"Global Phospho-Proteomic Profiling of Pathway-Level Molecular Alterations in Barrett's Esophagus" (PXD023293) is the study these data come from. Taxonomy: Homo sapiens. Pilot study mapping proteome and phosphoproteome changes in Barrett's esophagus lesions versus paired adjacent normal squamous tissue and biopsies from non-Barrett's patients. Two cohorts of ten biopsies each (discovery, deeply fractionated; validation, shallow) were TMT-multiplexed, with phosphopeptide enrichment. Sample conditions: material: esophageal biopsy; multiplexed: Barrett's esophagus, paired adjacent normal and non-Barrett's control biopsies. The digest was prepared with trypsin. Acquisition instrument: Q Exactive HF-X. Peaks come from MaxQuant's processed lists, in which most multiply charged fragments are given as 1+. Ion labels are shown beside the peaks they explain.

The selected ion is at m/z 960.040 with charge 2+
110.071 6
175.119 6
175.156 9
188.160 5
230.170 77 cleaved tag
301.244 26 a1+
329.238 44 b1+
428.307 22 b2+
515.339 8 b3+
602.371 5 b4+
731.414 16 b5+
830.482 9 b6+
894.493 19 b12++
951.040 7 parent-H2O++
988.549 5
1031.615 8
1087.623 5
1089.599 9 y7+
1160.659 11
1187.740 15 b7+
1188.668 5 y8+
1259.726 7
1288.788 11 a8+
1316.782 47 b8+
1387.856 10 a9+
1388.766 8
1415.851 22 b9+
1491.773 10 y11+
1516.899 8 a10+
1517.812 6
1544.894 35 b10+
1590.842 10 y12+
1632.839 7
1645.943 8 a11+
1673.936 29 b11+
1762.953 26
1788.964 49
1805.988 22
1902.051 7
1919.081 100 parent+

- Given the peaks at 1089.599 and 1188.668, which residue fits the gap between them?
  It works out to 99.069, which fits valine (V) (residue mass 99.068).

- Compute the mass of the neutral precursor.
  1918.065 Da = 2 × (m/z − 1.00728).

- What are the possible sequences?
  1) [TMT6plex]-VVSSEVK[TMT6plex]EVEENI [0.99]

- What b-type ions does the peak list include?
  b1, b2, b3, b4, b5, b6, b7, b8, b9, b10, b11 and b12.

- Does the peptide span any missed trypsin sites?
  The chain stayed uncut after K7, which makes 1.

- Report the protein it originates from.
  Keratin, type I cytoskeletal 20 (KRT20, P35900), residues 412 to 424.